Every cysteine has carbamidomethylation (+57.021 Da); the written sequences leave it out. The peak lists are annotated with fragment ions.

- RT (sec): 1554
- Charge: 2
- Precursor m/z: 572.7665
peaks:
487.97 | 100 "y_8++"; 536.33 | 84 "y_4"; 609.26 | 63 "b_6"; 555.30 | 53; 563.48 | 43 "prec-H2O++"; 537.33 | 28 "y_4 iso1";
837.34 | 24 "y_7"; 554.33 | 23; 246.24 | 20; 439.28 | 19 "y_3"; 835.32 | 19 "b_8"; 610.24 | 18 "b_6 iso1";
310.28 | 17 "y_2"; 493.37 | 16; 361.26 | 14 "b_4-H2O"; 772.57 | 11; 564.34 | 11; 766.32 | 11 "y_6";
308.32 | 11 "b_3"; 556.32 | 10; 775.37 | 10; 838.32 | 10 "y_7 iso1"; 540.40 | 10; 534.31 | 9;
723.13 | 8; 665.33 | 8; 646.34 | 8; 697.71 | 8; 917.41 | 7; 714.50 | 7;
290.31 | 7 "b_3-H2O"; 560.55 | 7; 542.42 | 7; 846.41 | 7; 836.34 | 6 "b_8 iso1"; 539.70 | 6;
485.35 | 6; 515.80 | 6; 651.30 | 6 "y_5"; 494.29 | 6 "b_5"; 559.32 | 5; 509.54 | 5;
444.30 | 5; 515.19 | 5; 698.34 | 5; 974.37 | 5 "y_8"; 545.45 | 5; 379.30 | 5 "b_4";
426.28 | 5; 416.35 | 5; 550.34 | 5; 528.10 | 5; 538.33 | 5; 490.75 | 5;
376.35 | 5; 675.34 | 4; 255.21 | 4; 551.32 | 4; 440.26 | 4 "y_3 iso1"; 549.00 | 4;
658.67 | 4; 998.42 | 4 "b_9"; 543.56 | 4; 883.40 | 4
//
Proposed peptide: AVHADDPEYK [0.99]
Chemical formula: C50H73N13O18
Calculated mass: 1143.5197 Da
Precursor mass error: -1.1 ppm
Share of listed intensity explained: 59%
Backbone bonds with an ion: 8 of 9
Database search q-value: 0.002
Protein's organism: Chlamydomonas reinhardtii
Neutral mass: 1143.518 Da
Cleavage: one end was not made by the enzyme

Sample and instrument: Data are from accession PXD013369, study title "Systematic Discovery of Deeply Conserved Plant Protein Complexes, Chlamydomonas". The sample material stems from Chlamydomonas reinhardtii. Sample conditions: run type: fraction series; material: whole cells; fraction: 50. The enzyme used for digestion was trypsin. The peptide ions were fragmented by CID. Fragment m/z values are accurate only to about 0.5.